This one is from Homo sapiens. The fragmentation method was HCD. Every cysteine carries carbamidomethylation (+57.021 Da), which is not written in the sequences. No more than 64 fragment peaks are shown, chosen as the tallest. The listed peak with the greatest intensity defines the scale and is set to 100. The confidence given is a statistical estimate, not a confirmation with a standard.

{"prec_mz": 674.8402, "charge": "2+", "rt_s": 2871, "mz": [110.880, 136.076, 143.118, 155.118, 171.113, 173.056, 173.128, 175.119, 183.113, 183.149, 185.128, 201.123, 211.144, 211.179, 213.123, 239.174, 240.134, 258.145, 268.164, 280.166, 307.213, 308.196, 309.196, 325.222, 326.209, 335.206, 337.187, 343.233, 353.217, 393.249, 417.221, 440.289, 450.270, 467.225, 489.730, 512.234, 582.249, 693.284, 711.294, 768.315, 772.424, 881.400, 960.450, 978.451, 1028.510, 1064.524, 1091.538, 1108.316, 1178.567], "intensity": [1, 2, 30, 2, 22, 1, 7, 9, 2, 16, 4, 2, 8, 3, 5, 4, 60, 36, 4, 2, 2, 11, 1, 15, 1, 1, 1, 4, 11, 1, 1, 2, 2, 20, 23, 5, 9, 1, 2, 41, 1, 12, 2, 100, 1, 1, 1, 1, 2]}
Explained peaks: y1 +R 175.119; y3 +YE 467.225; y4 +D 582.249; y5 +E 711.294; y6 +G 768.315; y7 +L 881.400; y8 +P 978.451; y8 2+ 489.730; y9 +L 1091.538; y10 +S 1178.567; b2 +GL 171.113; b3 +S 258.145; y5-H2O 693.284; y8-H2O 960.450; b3-H2O 240.134; b4-H2O 353.217; b5-H2O 450.270; a2 143.118; internal LS-CO 173.128; internal LS-H2O 183.113; internal LP-CO 183.149; internal LS 201.123; internal LP 211.144; internal PLG 268.164; internal PLGED 512.234; imm(Y) 136.076
Rank 1: GLSLPLGEDYER [99%]
Modified residues: none | Molecular formula: C59H93N15O21 | Precursor error: -0.9 ppm | Matched intensity: 86% | Taxon: Homo sapiens | Observed mass: 1347.666 Da | Order taken from the database: G1-L2, Y10-E11